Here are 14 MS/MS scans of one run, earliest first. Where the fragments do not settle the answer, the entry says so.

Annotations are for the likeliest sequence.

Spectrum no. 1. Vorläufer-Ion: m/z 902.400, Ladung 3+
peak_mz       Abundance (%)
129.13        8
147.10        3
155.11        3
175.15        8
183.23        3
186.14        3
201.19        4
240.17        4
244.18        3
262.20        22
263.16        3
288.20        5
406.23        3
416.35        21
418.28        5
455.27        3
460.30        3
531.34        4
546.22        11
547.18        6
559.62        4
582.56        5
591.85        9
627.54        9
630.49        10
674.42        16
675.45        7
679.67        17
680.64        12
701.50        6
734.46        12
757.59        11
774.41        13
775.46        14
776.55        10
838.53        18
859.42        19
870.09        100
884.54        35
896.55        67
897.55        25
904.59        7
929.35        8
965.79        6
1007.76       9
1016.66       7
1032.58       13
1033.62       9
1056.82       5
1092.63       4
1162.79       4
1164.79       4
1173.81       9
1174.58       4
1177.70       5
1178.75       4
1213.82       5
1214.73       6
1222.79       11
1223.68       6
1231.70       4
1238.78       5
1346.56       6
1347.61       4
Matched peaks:
y1: 175.15
y2-H2O: 244.18
y2: 262.20
b7++: 455.27
b10++: 591.85
b11++: 627.54
y6: 674.42
y6 M+1: 675.45
y7: 775.46
precursor-H3PO4+++: 870.09
precursor-H2O+++: 896.55
y10: 1032.58
y10 M+1: 1033.62
b23-H3PO4++: 1173.81
b23++: 1222.79
Best match: VS(+79.97)RRNSEGSEASCTEGSLTPSLDSR, 45%; alternatively VSRRNS(+79.97)EGSEASCTEGSLTPSLDSR, 35%
These differ only in where the modification sits.

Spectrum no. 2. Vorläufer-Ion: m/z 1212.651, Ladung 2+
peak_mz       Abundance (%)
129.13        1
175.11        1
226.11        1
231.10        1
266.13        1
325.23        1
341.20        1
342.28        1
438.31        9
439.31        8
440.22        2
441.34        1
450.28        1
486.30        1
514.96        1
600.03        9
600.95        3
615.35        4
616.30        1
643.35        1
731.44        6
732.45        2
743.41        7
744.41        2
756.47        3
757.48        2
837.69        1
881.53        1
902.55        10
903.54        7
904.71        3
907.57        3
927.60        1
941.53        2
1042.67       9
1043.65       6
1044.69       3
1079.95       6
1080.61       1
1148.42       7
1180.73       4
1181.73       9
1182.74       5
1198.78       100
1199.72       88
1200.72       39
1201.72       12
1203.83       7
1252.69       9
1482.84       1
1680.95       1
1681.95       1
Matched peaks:
y4: 450.28
b4: 486.30
b5: 615.35
y7: 731.44
y7 M+1: 732.45
b6: 743.41
b6 M+1: 744.41
b8: 941.53
y20++: 1079.95
y21++: 1148.42
Best match: KHGYEKPTPIQTQAIPAIMSGR as its M+1 isotope, 90%
Molecular formula: C107H175N31O31S
Share of listed intensity explained: 9%

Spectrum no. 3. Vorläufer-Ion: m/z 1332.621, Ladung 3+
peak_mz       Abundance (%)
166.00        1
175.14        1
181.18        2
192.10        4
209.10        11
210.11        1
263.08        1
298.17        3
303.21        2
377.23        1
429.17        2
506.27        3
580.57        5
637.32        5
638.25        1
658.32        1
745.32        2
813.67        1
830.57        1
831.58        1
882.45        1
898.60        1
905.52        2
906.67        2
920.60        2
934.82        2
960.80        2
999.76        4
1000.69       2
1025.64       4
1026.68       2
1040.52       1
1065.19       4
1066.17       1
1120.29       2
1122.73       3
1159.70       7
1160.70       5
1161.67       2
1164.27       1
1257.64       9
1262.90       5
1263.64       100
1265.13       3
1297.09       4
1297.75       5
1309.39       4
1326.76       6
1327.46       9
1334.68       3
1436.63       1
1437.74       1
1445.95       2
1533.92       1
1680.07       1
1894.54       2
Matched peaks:
a2: 181.18
b2-NH3: 192.10
b2: 209.10
b5: 506.27
b6: 637.32
b6 M+1: 638.25
y30+++: 1120.29
Best match: AHPAEMPKEDSTTFANREDSVVAETQLASHSPEEQR as its M+1 isotope, 45%; alternatively AHPAEMPKEDSTTFAN(+0.98)REDSVVAETQLASHSPEEQR, 20%; alternatively AHPAEMPKEDSTTFANREDSVVAETQ(+0.98)LASHSPEEQR, 15%; alternatively AHPAEMPKEDSTTFANR(+0.98)EDSVVAETQLASHSPEEQR, 5%

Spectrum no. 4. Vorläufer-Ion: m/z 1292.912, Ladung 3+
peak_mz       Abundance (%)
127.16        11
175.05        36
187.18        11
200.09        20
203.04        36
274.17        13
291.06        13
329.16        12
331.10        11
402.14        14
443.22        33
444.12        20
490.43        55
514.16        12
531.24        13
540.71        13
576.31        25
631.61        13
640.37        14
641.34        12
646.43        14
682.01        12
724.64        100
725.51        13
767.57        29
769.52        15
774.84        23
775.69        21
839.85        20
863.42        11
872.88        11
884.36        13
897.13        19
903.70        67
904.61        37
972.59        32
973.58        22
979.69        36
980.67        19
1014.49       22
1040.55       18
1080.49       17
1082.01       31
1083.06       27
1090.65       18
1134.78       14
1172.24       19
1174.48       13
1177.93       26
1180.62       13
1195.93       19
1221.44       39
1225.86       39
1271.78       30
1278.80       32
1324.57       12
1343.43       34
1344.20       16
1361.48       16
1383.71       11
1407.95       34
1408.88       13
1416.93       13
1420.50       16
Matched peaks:
a2: 175.05
y2-H2O: 200.09
b2: 203.04
b3: 274.17
y3-NH3: 329.16
b4: 402.14
y4: 443.22
y9++: 490.43
b5-NH3: 514.16
b5: 531.24
y10++: 540.71
y11++: 576.31
y12++: 640.37
y14++: 724.64
y7: 769.52
y15++: 774.84
y17++: 897.13
y9: 979.69
y9 M+1: 980.67
y10: 1080.49
y20++: 1090.65
b11-NH3: 1174.48
y22++: 1177.93
y23++: 1221.44
y24++: 1278.80
y25++: 1343.43
y26++: 1407.95
Best match: AMAQEDSESLEEDSSSEEEDETPAQATPLGRLPQAK as its M+1 isotope, 75%; alternatively AMAQEDSESLEEDSSSEEEDETPAQ(+0.98)ATPLGRLPQAK, 10%
Deamidation and a 13C precursor both add about 1 Da.

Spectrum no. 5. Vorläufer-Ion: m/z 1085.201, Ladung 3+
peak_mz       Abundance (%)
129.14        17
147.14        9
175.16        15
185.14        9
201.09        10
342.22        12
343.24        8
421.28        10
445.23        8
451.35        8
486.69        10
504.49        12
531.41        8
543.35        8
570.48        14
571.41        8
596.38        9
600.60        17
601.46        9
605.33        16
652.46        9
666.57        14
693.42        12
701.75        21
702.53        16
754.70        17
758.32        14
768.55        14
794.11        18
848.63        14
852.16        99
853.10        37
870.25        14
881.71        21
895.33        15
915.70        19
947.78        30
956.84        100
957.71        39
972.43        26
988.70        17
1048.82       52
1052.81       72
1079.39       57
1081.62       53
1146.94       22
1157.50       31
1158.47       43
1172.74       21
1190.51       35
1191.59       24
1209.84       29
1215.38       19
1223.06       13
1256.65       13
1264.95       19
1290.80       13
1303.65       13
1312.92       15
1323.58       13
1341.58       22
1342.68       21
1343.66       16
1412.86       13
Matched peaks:
y1-H2O: 129.14
y1: 147.14
b4++: 185.14
y10++: 596.38
y5: 605.33
b15++: 768.55
y7: 848.63
b17++: 881.71
y8: 947.78
y17++: 956.84
y19++: 1048.82
precursor-H2O+++: 1079.39
b11: 1157.50
y11: 1290.80
b13-H2O: 1323.58
b13: 1341.58
b13 M+1: 1342.68
Best match: HSSGEQETSTLPSPPLLTTVEDVNQ(+0.98)DNKTK, 40%; alternatively HSSGEQETSTLPSPPLLTTVEDVNQDNKTK as its M+1 isotope, 20%; alternatively HSSGEQETSTLPSPPLLTTVEDVN(+0.98)QDNKTK, 20%

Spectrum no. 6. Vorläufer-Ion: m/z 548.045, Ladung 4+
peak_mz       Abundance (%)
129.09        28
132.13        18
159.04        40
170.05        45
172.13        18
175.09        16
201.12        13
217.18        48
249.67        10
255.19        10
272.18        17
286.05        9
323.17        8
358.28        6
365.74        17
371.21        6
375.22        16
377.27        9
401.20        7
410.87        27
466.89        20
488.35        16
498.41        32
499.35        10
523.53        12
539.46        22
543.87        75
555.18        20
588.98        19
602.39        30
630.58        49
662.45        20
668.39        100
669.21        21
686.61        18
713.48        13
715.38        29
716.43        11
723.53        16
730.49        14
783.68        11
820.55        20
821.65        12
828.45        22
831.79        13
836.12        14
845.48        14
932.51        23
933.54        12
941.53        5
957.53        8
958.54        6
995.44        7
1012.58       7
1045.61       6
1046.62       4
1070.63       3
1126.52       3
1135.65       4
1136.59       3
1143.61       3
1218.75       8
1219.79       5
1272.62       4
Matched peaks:
imm(W): 159.04
y1: 175.09
a2: 272.18
b4++: 286.05
y3-NH3: 358.28
y6++: 365.74
y3: 375.22
y8++: 466.89
y4: 488.35
y9++: 523.53
y10++: 588.98
y5: 602.39
y16+++: 630.58
y17+++: 668.39
y6-NH3: 713.48
y6: 730.49
y7-NH3: 828.45
y7: 845.48
y8: 932.51
y8 M+1: 933.54
b8-NH3: 995.44
b8: 1012.58
y9: 1045.61
y9 M+1: 1046.62
b9-NH3: 1126.52
b9: 1143.61
Best match: WLNRAELEMLSDKNLSLR as its M+1 isotope, 99%
Molecular formula: C95H158N28O29S
Share of listed intensity explained: 44%

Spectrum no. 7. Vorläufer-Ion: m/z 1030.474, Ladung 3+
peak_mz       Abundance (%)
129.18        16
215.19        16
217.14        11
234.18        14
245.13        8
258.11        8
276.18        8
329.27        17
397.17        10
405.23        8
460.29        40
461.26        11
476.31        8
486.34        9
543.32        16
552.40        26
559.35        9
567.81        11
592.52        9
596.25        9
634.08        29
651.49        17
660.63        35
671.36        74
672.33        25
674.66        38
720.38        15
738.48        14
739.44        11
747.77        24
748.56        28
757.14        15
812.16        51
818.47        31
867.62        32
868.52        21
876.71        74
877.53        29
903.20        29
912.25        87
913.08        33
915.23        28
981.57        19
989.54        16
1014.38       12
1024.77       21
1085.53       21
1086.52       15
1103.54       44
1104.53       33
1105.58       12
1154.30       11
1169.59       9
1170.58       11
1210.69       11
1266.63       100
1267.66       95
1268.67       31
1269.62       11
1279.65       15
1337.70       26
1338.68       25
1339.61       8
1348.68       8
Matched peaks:
y1-H2O: 129.18
a2: 215.19
y2-NH3: 217.14
y2: 234.18
b4-H2O: 397.17
y4: 460.29
y4 M+1: 461.26
a5 or b10-H2O++: 486.34
b11++: 552.40
y11++: 634.08
y6: 671.36
y6 M+1: 672.33
b13++: 674.66
b7-H2O: 720.38
b7: 738.48
b14++: 747.77
b15++: 812.16
y7: 818.47
b16-H2O++: 867.62
b16++: 876.71
b17-H2O++: 903.20
b17++: 912.25
y8: 981.57
b10: 989.54
b11-H2O: 1085.53
b11: 1103.54
b11 M+1: 1104.53
y10: 1169.59
y11: 1266.63
y11 M+1: 1267.66
y12: 1337.70
y12 M+1: 1338.68
Best match: ELGDVSHGGHNPFFQEAPSTYFPNPESK as its M+1 isotope, 90%
Molecular formula: C139H194N36O45
Share of listed intensity explained: 68%

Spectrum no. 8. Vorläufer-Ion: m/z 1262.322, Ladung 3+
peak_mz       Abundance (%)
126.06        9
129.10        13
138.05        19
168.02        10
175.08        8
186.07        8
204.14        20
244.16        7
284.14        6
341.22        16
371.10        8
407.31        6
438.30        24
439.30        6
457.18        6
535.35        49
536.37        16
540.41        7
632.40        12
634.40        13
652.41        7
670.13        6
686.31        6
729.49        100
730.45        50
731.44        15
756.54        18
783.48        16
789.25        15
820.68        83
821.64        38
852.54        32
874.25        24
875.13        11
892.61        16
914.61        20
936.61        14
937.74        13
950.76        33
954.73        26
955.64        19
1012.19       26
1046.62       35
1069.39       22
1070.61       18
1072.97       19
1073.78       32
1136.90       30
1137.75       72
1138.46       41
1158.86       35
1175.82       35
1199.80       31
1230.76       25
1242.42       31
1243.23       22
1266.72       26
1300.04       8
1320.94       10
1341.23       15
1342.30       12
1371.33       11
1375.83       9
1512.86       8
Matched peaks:
b12++: 652.41
y7 or b14++: 756.54
y24+++: 914.61
y18++: 1012.19
y20++: 1136.90
b22++: 1230.76
y24++: 1371.33
Best match: CALNSKILSIMEAHHLSSDRRPRPSEVPAQSPTR as its M+1 isotope, 25%; alternatively CALN(+0.98)SKILSIMEAHHLSSDRRPRPSEVPAQSPTR, 10%; alternatively HLSTGTMTGLAIQYALNIAFSEAEGARPLRENVPR as its M+1 isotope, 5%

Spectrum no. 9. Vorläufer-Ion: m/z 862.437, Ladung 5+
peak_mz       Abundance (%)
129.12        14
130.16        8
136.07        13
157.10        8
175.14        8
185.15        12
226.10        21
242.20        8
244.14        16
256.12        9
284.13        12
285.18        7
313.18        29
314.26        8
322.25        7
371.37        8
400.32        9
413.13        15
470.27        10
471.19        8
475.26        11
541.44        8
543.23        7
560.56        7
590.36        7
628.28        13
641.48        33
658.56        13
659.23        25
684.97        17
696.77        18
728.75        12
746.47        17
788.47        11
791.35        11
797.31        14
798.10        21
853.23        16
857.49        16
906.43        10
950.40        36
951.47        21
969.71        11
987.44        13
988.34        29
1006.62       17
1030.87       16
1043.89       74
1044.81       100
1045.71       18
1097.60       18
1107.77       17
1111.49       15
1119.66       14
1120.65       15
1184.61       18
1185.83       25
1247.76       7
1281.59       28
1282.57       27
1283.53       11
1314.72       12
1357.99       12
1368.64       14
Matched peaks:
y1-H2O: 129.12
imm(Y): 136.07
y3-H2O++: 157.10
y2-H2O: 226.10
y2: 244.14
y3-H2O: 313.18
y4-NH3: 371.37
b3-NH3: 400.32
y5: 475.26
b9++: 560.56
y6: 590.36
y13++: 641.48
y14++: 684.97
b6: 746.47
y10: 950.40
y10 M+1: 951.47
y20++: 969.71
b8: 1006.62
b18++: 1043.89
y11: 1097.60
b9: 1119.66
y12: 1184.61
b20++: 1185.83
b10: 1247.76
y13: 1281.59
y13 M+1: 1282.57
b23++: 1314.72
b24++: 1357.99
y14: 1368.64
Best match: FIREVTPYIKKPSLVSDLPWEGASPQSPSFSGSEDSGSPK as its M+1 isotope, 90%
Molecular formula: C194H296N48O63
Share of listed intensity explained: 50%

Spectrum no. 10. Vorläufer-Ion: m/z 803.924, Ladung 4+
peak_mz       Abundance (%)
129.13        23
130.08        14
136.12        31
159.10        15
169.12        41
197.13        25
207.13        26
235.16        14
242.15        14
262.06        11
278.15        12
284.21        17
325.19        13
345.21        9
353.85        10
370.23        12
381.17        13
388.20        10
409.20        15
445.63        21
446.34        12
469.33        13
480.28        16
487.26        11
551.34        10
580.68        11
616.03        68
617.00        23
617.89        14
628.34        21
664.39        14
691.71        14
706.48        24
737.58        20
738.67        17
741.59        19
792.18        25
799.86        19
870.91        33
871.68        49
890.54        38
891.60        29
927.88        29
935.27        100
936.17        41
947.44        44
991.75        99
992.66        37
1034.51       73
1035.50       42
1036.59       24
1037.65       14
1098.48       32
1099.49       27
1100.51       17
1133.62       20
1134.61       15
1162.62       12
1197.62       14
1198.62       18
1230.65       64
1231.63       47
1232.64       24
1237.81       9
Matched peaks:
b2 or y1-H2O: 129.13
y2: 278.15
b5-H2O: 370.23
b5: 388.20
y3: 409.20
b6-H2O: 469.33
y4: 480.28
b6: 487.26
y5: 551.34
y12++: 616.03
y6: 664.39
b14++: 737.58
b17++: 870.91
y8: 890.54
b18++: 935.27
y9: 947.44
b19++: 991.75
y10: 1034.51
y10 M+1: 1035.50
b11-NH3: 1098.48
b11-NH3 M+1: 1099.49
y11: 1133.62
y11 M+1: 1134.61
y12: 1230.65
y12 M+1: 1231.63
Best match: GASATVLEETRKETAPVQLPVSGPELAAMMK as its M+1 isotope, 99%
Molecular formula: C138H235N37O46S2
Share of listed intensity explained: 52%

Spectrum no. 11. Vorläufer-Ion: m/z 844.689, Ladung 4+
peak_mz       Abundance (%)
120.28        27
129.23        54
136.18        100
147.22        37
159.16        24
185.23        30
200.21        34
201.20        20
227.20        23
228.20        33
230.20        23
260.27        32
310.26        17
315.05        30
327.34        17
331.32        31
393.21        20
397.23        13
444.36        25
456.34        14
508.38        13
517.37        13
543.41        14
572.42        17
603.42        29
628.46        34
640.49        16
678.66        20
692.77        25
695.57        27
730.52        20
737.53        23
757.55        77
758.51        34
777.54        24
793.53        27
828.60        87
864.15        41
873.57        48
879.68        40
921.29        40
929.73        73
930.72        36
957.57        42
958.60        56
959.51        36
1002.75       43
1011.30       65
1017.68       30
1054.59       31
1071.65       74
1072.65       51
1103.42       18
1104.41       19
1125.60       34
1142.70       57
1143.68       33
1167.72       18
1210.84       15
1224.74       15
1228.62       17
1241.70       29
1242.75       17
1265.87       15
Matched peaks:
y1-H2O: 129.23
imm(Y): 136.18
y1: 147.22
a2: 200.21
b2: 228.20
y2: 260.27
b3-NH3: 310.26
b3: 327.34
y3: 331.32
y4: 444.36
b4: 456.34
b5: 543.41
y5: 572.42
y7: 757.55
y7 M+1: 758.51
y8: 828.60
b17-H2O++: 864.15
y16++: 873.57
b18++: 929.73
y9: 957.57
b19++: 1011.30
b10-H2O or y10-NH3: 1054.59
y10: 1071.65
y11: 1142.70
y11 M+1: 1143.68
y12-NH3: 1224.74
b12: 1228.62
y12: 1241.70
y12 M+1: 1242.75
Best match: QVVESVGNQMGVGKESDIYIVANEAGQQLALK as its M+1 isotope, 95%
Molecular formula: C145H240N40O50S
Share of listed intensity explained: 56%

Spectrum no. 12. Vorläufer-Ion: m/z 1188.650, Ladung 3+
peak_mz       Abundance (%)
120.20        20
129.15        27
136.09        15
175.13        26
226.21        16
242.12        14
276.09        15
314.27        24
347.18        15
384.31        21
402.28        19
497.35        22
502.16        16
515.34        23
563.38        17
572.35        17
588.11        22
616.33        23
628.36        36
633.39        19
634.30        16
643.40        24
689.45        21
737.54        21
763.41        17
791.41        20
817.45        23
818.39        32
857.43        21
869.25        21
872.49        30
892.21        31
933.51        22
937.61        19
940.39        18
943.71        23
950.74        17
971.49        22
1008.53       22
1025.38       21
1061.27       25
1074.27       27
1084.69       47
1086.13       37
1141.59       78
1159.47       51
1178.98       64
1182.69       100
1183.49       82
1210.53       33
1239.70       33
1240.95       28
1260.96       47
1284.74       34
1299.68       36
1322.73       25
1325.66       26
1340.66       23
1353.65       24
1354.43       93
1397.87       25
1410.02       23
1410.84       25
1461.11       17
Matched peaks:
y1: 175.13
y3-NH3 or b4-H2O: 384.31
b4: 402.28
b5-H2O: 497.35
y4: 502.16
b5: 515.34
y5: 616.33
b6: 643.40
y21+++: 817.45
b8: 857.43
y15++: 892.21
y8: 971.49
y17++ or b10-H2O: 1025.38
y9: 1084.69
precursor-H2O+++: 1182.69
y22++: 1260.96
y11: 1284.74
y23++: 1325.66
y24++: 1353.65
y12: 1397.87
y26++: 1461.11
Best match: ATQTLQTLGEAQSKGEHQKELSILELLNTLLR as its M+1 isotope, 30%; alternatively ATQTLQTLGEAQSKGEHQ(+0.98)KELSILELLNTLLR, 25%; alternatively ATQTLQTLGEAQ(+0.98)SKGEHQKELSILELLNTLLR, 25%

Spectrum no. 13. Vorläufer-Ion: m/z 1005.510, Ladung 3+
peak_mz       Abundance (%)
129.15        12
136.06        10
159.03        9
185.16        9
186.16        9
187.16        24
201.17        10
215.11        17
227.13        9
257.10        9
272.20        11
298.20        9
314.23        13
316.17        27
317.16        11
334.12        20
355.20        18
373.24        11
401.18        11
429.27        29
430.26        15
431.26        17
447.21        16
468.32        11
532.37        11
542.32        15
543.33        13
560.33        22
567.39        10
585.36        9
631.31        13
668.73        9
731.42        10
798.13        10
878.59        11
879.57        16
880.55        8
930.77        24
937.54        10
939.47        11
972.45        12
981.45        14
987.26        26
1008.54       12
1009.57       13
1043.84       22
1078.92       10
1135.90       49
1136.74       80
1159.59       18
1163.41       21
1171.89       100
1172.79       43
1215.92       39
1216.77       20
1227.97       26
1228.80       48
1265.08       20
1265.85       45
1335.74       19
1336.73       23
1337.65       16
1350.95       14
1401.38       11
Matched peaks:
y1-H2O: 129.15
imm(Y): 136.06
y2-H2O: 186.16
y2-NH3: 187.16
b3-H2O or y6++: 316.17
b3: 334.12
b4-H2O: 429.27
y4: 431.26
b4: 447.21
y14+++ or a5: 532.37
b5-H2O or y5-H2O: 542.32
y5 or b5: 560.33
y6: 631.31
y14++: 798.13
y8 or y15++: 879.57
y17++: 987.26
y9: 1008.54
y18++: 1043.84
y20++: 1135.90
y10: 1136.74
y21++: 1171.89
y22++ or b22++: 1227.97
Best match: MDSLLIAGQINTYCQNIKEFTAQ(+0.98)NLGK, 65%; alternatively MDSLLIAGQINTYCQNIKEFTAQN(+0.98)LGK, 15%
These differ only in where the modification sits.

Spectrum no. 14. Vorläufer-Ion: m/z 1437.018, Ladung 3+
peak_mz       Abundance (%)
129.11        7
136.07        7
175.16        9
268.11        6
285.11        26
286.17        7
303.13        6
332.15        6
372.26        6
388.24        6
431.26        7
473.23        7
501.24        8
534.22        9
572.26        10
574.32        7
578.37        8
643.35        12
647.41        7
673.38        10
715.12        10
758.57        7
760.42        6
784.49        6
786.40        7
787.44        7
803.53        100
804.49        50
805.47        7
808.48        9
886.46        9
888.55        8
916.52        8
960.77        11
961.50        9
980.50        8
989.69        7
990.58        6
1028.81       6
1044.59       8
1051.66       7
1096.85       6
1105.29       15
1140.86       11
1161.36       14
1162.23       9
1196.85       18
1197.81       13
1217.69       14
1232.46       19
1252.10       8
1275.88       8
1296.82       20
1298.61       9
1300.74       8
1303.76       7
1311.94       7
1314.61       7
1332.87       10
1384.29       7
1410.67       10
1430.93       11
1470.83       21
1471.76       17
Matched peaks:
imm(Y): 136.07
y1: 175.16
b2: 285.11
y2: 303.13
b3: 372.26
y3: 431.26
b4: 473.23
y4: 578.37
y12++: 715.12
y13++: 758.57
y6-NH3: 786.40
y6: 803.53
y6 M+1: 804.49
y7: 916.52
b26+++: 960.77
y8: 1044.59
b19++: 1161.36
b20++: 1196.85
b21++: 1232.46
b22++: 1275.88
y11-NH3: 1314.61
b24++: 1332.87
y12-H2O: 1410.67
Best match: FHSTYEELTGWLREAEEELAASGGQSPTGEQIPQFQQR as its M+2 isotope, 90%
Molecular formula: C188H280N52O65
Share of listed intensity explained: 49%

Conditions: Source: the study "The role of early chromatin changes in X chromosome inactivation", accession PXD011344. The biological material was derived from Mus musculus. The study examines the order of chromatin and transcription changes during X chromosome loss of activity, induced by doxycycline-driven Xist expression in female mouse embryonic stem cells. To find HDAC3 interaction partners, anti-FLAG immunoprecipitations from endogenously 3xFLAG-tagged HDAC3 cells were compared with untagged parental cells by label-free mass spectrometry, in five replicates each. Nuclear extracts, anti-FLAG M2 magnetic bead IP, on-bead trypsin/LysC digestion, C18 StageTip desalting; nano-LC on 50 cm C18 column, 100 min gradient, Orbitrap Fusion with HCD fragmentation and ion trap MS2; label-free quantification. Conditions of this sample: strain: TX1072 female embryonic stem cell line or derived clone; material: embryonic stem cell nuclear extract; extract: anti-FLAG immunoprecipitation, on-bead digest. The protease used was trypsin. MS2 spectra: HCD, acquired on Orbitrap Fusion. Fragments were measured at unit resolution, so match them within 0.5 m/z.